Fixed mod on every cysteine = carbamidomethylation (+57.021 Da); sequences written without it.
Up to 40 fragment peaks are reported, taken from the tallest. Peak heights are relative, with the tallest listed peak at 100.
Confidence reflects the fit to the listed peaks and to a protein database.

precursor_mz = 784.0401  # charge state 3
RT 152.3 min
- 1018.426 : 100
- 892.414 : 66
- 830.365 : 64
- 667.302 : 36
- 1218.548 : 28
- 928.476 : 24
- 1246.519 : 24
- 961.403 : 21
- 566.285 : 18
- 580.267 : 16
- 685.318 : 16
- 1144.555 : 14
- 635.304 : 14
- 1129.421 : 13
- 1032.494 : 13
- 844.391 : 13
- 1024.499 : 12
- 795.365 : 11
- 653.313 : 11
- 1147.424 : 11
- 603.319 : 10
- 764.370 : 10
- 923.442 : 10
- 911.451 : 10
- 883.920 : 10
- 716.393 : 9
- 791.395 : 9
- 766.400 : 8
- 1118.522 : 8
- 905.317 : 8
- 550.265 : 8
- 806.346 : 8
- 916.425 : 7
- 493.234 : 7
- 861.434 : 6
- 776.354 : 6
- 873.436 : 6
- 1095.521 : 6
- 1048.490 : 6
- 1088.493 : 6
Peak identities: y5 493.23 | b6-17 550.27 | PPELE internal 566.29 | y6 580.27 | PPELES internal 653.31 | y7 667.30 | y15^2 795.37 | y8 830.37 | y17^2 892.41 | y9 961.40 | y10 1018.43 | y12 1218.55
Call: GANQPVPPELESLGMYSSSSSGR - 0.90
Mods: none | Explained intensity: 56% | Bond coverage: 9 of 22 | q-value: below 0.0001 | Protein: RNA helicase (BN1205_060670, B9PVZ6) | Protein positions: 496-518 | Neutral mass: 2349.098 Da

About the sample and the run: Species in the dataset: Homo sapiens and Toxoplasma gondii RH. Experimental condition: strain: RH AP2XII-1 mAID / AP2XI-2 mAID; material: infected human foreskin fibroblast cells; genotype: AP2XII-1 and AP2XI-2 conditional double knockdown (auxin-inducible degron); treatment: indole-3-acetic acid (AP2 depletion); time: 48 h; medium: DMEM with 10% fetal bovine serum. The protein sample was treated with trypsin for digestion. Acquired on Q Exactive HF.